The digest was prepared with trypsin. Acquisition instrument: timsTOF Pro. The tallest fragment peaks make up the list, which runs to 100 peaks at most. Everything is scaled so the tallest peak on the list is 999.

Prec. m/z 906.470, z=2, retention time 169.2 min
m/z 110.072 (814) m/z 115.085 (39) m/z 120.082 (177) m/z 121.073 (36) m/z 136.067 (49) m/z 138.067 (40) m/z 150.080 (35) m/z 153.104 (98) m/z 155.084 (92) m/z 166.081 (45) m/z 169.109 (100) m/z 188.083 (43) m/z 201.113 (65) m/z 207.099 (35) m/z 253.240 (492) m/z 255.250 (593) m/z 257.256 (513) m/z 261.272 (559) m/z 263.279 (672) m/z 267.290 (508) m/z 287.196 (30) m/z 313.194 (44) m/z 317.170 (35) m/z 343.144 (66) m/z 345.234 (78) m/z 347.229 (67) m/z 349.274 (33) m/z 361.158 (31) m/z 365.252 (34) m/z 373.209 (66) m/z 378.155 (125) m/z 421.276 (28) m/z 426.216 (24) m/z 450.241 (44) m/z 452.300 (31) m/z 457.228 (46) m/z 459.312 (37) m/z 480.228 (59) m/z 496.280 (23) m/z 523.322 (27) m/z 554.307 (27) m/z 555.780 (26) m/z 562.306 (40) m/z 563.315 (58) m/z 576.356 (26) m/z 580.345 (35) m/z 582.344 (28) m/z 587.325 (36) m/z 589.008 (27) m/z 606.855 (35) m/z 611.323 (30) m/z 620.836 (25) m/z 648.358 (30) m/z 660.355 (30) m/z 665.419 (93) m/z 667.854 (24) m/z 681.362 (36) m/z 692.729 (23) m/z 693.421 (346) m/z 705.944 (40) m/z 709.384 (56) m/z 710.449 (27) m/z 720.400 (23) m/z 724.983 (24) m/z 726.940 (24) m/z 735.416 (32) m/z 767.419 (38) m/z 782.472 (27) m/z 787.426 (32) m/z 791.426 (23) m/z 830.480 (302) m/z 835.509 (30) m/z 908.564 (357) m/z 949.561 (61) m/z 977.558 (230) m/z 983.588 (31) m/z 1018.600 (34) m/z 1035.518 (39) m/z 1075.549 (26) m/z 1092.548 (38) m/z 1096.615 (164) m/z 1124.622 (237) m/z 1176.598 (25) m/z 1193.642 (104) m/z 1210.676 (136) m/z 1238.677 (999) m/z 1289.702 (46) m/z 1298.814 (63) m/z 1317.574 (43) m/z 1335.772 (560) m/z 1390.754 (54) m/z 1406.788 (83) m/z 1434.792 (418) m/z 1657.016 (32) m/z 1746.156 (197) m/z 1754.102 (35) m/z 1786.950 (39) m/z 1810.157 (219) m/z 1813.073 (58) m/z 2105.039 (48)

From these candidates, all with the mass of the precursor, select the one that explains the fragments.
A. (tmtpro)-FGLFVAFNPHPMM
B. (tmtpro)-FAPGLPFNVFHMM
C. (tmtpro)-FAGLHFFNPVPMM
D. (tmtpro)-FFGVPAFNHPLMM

C fits best.

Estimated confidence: near certain, 98%
Interpreted peaks: {"378.16": "y3", "523.32": "b2", "580.35": "b3", "693.42": "b4", "830.48": "b5", "977.56": "b6", "1124.62": "b7", "1238.68": "b8", "1434.79": "b10", "611.32": "b8-NH3^2", "709.38": "b10-NH3^2", "949.56": "a6", "1210.68": "a8", "1406.79": "a10", "110.07": "imm(H)", "120.08": "imm(F)"}